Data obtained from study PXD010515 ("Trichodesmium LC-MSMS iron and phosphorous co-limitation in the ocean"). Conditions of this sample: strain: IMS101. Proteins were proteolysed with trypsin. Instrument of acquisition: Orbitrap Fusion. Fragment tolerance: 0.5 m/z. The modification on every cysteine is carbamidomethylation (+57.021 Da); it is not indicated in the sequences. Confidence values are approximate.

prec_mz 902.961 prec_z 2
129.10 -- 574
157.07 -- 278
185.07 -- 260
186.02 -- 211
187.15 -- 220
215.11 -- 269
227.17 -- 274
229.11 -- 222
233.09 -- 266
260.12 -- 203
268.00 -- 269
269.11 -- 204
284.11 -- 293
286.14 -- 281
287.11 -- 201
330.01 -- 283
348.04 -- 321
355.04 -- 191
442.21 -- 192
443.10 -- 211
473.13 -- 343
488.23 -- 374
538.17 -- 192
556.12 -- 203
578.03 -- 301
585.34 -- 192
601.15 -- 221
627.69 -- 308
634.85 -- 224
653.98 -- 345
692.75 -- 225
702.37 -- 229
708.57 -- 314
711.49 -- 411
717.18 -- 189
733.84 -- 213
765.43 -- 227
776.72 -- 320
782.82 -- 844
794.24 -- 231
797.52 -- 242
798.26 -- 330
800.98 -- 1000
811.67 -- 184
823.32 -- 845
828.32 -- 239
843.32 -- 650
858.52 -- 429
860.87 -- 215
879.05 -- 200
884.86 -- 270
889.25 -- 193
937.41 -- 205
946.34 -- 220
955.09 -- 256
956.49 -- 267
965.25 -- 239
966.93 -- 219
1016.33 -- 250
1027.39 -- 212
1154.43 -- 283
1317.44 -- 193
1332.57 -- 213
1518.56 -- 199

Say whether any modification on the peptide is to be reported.
No modification to report.

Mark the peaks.
260.12: y2; 488.23: y4; 601.15: y5; 702.37: y6; 1332.57: y12; 1518.56: y14; 473.13: b5; 889.25: b9; 1317.44: b13; 129.10: y1-H2O; 797.52: y7-H2O

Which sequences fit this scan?
1. TGKGEGDDETITIDLLK: 99%